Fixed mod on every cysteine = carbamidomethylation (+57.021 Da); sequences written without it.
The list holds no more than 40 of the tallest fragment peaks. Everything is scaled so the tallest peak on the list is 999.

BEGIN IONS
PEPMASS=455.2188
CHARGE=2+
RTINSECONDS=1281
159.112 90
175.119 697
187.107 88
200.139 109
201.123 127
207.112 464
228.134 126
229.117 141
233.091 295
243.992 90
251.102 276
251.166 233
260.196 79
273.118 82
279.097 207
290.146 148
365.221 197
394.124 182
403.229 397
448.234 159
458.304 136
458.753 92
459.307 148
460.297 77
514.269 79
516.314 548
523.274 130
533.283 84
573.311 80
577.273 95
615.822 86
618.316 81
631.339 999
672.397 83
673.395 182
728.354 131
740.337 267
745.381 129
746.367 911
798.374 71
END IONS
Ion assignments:
- 175.12: y1 +R
- 403.23: y3 +VE
- 516.31: y4 +I
- 631.34: y5 +D
- 746.37: y6 +D
- 279.10: b2 +YD
- 394.12: b3 +D
- 728.35: y6-H2O
- 251.10: a2
- 201.12: internal-DI-CO
- 229.12: internal-DI
Peptide: YDDIVER
Confidence: 99%
Precursor mass error: -1.0 ppm; Explained intensity: 54%; Observed mass: 908.423 Da

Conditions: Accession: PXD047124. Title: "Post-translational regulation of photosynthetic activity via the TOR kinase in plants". organism=Nicotiana benthamiana. Sample details: material: leaf; treatment: biotin labelling; time: 2 h; extract: streptavidin enrichment of biotinylated proteins. Digestion enzyme: trypsin. Data were collected with HCD fragmentation on Q Exactive.